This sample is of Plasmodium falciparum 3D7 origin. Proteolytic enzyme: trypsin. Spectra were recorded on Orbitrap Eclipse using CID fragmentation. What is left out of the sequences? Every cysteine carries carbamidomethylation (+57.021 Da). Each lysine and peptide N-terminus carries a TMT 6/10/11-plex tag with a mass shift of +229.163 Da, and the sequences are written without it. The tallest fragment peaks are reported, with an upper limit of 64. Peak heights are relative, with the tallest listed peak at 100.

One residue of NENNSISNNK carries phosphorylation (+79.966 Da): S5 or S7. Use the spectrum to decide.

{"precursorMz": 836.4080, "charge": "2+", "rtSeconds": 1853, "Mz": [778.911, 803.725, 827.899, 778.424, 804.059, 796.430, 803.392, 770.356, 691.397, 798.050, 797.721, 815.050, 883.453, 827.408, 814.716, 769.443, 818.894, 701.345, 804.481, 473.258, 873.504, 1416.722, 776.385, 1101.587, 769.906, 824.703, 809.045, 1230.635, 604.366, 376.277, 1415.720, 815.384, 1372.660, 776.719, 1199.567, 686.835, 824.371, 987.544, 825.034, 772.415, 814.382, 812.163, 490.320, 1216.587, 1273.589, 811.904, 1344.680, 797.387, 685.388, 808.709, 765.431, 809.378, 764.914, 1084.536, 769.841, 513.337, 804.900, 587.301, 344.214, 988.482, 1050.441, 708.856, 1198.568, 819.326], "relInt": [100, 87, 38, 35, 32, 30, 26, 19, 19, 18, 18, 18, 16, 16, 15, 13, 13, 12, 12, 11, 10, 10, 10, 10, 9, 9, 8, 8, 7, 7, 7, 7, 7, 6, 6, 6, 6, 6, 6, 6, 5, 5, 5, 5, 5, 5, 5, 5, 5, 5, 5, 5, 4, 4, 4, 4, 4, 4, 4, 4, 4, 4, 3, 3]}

The modification is on S5: NENNS[Phospho]ISNNK. The evidence from y4 at 691.397 and y5 at 804.481 fits S5 and not S7.

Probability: 0.99
Peaks accounted for: {"p-17^2+": 827.899, "y4": 691.397, "b6-98": 883.453, "p-18^2+": 827.408, "b4": 701.345, "y5": 804.481, "b2": 473.258, "y6-98": 873.504, "y8-98": 1101.587, "y9-98": 1230.635, "y3": 604.366, "y1": 376.277, "y8": 1199.567, "y7-98": 987.544, "y2": 490.320, "b8-98": 1084.536, "b3": 587.301, "b1": 344.214, "b7-18": 1050.441, "b9-98": 1198.568}